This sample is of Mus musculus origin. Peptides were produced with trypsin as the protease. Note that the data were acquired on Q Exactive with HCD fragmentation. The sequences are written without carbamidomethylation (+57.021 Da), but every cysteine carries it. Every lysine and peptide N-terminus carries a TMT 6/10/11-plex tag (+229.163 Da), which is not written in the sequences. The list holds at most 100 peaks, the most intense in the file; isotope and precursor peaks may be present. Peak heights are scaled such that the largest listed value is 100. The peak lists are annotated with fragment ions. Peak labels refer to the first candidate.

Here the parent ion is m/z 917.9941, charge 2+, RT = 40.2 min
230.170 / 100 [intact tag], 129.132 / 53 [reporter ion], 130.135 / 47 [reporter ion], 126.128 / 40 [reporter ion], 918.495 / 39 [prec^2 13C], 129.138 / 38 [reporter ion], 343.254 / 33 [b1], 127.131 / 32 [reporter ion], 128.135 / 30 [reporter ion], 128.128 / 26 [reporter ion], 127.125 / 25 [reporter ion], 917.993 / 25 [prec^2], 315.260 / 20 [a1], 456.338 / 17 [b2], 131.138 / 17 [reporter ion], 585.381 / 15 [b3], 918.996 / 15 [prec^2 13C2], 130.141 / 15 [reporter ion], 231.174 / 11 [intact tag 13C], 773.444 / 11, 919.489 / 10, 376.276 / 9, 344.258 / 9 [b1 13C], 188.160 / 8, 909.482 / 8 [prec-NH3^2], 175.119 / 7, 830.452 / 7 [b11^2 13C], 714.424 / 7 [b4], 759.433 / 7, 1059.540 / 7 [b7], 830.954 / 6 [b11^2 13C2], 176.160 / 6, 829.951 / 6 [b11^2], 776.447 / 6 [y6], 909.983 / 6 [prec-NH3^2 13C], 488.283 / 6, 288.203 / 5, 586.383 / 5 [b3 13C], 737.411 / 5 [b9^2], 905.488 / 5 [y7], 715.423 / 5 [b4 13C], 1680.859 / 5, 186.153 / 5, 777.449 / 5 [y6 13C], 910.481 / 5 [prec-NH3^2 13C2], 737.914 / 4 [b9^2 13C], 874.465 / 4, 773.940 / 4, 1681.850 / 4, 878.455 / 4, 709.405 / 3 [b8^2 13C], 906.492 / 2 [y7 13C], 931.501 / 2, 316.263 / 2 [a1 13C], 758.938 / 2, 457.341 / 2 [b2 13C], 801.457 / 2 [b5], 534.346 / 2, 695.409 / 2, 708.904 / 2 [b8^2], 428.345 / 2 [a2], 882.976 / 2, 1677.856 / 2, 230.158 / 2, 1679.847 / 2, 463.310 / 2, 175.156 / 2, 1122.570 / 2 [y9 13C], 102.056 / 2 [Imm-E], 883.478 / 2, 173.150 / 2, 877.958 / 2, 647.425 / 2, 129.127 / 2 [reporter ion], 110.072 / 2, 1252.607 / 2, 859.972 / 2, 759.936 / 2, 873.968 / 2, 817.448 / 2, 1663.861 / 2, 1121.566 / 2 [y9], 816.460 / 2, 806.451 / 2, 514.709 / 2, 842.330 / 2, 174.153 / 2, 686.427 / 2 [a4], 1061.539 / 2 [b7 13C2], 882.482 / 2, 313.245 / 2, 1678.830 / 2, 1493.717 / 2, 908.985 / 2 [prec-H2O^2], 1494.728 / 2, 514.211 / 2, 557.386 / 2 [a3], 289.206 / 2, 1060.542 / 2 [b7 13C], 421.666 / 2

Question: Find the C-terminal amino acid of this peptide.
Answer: A, that is, alanine.

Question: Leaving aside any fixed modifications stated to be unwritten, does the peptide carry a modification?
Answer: None to report.

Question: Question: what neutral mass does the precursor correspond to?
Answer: Subtract 1.00728 from the m/z and multiply the result by 2: 1833.974 Da.

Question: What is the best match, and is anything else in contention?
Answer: LLEESEEKGANSA (99%)

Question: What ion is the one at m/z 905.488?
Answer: The signal at m/z 905.488 corresponds to y7, namely the last 7 residues (EKGANSA), charge 1+.

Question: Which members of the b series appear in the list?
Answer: b1, b2, b3, b4, b5, b7, b8, b9 and b11.

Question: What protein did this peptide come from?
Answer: MCG1034862 (Pigbos1, A0A5F8MPY0), residues 45 to 57.

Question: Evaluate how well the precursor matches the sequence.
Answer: Using the theoretical m/z of 917.9936, one obtains an error of +0.6 ppm.